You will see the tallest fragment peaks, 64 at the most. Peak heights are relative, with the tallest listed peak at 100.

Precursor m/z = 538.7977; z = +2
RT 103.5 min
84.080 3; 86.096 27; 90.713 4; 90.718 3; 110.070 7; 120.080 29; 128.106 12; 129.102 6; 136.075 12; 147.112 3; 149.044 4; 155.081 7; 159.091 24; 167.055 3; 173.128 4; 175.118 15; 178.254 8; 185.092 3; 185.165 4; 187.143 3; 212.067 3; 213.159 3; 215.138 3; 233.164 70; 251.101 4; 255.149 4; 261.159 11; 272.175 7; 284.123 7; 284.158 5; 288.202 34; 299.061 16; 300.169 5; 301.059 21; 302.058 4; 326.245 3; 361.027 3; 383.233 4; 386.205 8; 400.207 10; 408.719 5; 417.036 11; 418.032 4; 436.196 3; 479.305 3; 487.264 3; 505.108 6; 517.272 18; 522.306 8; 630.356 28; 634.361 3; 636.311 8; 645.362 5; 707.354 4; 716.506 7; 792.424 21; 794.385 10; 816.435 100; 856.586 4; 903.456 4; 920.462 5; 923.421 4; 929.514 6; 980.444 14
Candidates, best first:
* FIWLNDLR (prob. 0.99)
Precursor error: -0.6 ppm
Intensity explained: 58%
Bonds covered: 6 of 7
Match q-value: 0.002
Observed mass: 1075.581 Da
Termini: one end was not made by the enzyme
Order not shown by the fragments: N5-D6
Identified fragments:
175.118: y1
288.202: y2
517.272: y4
630.356: y5
816.435: y6
408.719: y6²⁺
929.514: y7
261.159: b2
386.205: y3-NH3
400.207: y6-NH3²⁺
233.164: a2
272.175: internal-IW-CO
300.169: internal-IW
86.096: immonium L/I
120.080: immonium F
159.091: immonium W

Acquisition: Conditions of this sample: organism: Saccharomyces cerevisiae. The protein sample was treated with trypsin for digestion. Frag. method: HCD.